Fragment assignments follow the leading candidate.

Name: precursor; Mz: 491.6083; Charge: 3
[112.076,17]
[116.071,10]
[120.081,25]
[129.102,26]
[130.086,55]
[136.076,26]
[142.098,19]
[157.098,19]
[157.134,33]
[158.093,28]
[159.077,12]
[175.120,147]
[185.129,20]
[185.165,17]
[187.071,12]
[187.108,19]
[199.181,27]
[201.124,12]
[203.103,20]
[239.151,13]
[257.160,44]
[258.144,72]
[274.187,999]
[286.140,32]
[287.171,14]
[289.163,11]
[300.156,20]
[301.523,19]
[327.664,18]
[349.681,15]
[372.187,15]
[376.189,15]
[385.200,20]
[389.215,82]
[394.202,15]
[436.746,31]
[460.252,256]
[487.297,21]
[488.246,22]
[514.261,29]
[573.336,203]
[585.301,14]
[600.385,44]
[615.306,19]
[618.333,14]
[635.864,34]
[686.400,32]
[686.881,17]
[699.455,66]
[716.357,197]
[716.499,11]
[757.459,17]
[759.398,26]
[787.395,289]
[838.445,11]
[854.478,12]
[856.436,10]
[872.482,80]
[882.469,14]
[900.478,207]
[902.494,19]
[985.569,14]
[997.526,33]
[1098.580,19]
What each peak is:
| m/z | ion |
|---|---|
| 175.120 | y1 |
| 274.187 | y2 |
| 389.215 | y3 |
| 460.252 | y4 |
| 573.336 | y5 |
| 287.171 | y5^2+ |
| 757.459 | y7 |
| 872.482 | y8 |
| 436.746 | y8^2+ |
| 985.569 | y9 |
| 635.864 | y11^2+ |
| 203.103 | b2 |
| 488.246 | b4 |
| 716.357 | b6 |
| 787.395 | b7 |
| 394.202 | b7^2+ |
| 900.478 | b8 |
| 158.093 | y1-17 |
| 257.160 | y2-17 |
| 372.187 | y3-17 |
| 854.478 | y8-18 |
| 349.681 | b6-18^2+ |
| 385.200 | b7-18^2+ |
| 882.469 | b8-18 |
| 759.398 | a7 |
| 157.134 | int(AL-28) |
| 159.077 | int(DA-28) |
| 185.129 | int(AL) |
| 187.071 | int(DA) |
| 286.140 | int(ADV) |
| 300.156 | int(LDA) |
| 514.261 | int(ERLD) |
Peptide call: TTERLDALIADVR
Assignment confidence: confident
Also possible: none in contention
Formula: C62H109N19O22
Calculated mass: 1471.7995 Da
Precursor error: +2.5 ppm

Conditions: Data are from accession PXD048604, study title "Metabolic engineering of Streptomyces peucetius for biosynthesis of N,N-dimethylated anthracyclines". The sample was taken from Streptomyces peucetius subsp. caesius. Proteins were subjected to digestion with trypsin. How were the spectra acquired? On Q Exactive HF, using HCD.